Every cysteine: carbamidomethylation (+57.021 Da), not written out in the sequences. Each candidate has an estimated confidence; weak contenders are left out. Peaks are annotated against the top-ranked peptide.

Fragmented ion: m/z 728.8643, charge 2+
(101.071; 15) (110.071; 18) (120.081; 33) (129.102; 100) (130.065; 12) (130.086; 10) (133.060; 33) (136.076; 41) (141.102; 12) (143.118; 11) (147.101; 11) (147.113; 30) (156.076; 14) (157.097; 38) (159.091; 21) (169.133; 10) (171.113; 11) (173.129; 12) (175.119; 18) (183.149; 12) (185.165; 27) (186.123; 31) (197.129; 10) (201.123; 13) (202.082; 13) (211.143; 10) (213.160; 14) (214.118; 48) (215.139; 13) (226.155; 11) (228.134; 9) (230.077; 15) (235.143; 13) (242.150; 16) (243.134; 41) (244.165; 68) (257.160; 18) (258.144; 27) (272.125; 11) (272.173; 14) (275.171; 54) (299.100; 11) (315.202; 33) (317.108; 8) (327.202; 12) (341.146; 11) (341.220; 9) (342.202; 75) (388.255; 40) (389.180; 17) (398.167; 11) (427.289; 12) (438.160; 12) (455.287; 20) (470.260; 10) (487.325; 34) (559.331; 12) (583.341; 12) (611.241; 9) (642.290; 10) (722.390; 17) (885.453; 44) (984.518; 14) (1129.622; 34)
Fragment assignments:
a2 129.102
y1-17 130.086
imm. Y 136.076
y1 147.113
b2 157.097
y2-18 226.155
y2 244.165
b3 272.125
int(DNS-18) 299.100
y3 315.202
int(DNS) 317.108
y5 559.331
y6 722.390
y7 885.453
y8 984.518
Leading candidate: GVDNSVYYMLAPK, secure
Mods: none
Monoisotopic mass: 1455.7068 Da
Precursor mass error: +5.0 ppm
Share of listed intensity explained: 32%
Stretches of unproven order: G1-V2, N4-S5, M9-L10

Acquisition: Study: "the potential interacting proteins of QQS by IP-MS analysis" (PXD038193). Biological source: Arabidopsis thaliana. Recorded for this sample: material: anthers; time: flower stage 12-15; genotype: QQS overexpression (35S:QQS-GFP); extract: anti-GFP immunoprecipitation. The enzyme used for digestion was trypsin. The instrument was LTQ, and the fragmentation method was HCD.